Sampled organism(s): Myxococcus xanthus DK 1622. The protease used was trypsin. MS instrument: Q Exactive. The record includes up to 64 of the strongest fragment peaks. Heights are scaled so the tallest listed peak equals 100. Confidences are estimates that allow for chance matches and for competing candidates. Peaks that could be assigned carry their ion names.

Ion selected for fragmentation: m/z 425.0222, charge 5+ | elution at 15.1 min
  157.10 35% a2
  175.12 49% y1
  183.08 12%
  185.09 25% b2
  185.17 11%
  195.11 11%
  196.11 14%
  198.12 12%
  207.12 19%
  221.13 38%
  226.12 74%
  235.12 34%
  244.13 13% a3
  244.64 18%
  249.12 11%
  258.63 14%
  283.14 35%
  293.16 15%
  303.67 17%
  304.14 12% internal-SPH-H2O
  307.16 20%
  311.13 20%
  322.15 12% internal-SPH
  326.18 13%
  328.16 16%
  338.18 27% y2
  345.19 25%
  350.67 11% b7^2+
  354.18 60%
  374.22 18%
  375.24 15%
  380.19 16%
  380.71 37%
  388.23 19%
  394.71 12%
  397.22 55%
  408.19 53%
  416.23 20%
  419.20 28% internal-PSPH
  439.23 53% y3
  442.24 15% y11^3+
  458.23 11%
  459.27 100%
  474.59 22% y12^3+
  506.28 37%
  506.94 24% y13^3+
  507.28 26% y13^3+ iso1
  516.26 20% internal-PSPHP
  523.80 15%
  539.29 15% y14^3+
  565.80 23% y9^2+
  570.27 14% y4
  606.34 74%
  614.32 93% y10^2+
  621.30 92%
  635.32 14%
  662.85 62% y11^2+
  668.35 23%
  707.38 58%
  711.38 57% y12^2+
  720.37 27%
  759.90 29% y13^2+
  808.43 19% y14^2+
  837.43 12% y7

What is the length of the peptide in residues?
Number of residues: 19.

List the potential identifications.
SPSPHPPPPPHRPVAMTYR (confident)

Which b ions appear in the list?
b2 and b7.

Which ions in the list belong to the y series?
y1, y2, y3, y4, y7, y9, y10, y11, y12, y13 and y14.

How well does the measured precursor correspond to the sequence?
Error in ppm: +0.4 (calculated m/z 425.0220).

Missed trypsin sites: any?
No site was missed.